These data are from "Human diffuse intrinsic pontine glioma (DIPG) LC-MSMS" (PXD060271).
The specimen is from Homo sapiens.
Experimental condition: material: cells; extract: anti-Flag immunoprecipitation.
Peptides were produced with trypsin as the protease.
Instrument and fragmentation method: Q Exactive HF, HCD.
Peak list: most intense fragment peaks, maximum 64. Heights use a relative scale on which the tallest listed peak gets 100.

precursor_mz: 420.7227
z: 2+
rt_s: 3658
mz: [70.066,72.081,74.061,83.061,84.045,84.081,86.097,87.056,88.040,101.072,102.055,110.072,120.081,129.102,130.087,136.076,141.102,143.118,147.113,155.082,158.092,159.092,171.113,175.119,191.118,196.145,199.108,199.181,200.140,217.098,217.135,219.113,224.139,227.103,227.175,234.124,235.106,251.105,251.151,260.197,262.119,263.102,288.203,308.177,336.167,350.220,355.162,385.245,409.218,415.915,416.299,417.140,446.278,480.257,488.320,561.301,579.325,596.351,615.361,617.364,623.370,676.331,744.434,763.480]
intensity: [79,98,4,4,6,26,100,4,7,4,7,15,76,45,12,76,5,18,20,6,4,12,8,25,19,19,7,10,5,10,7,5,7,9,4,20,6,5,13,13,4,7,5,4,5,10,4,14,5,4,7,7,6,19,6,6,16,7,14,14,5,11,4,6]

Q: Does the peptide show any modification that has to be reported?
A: The answer is no.

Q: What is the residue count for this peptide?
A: Peptide length = 7 residues.

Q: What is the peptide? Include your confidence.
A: NFVAFSR
Probability: 95%

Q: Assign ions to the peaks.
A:
- immonium V, 72.081
- a1, 87.056
- immonium F, 120.081
- y1-NH3, 158.092
- y1, 175.119
- a2, 234.124
- b2, 262.119
- y3, 409.218
- y4, 480.257
- y5, 579.325

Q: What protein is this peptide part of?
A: Kelch-like protein 22 (KLHL22, Q53GT1), residues 178 to 184.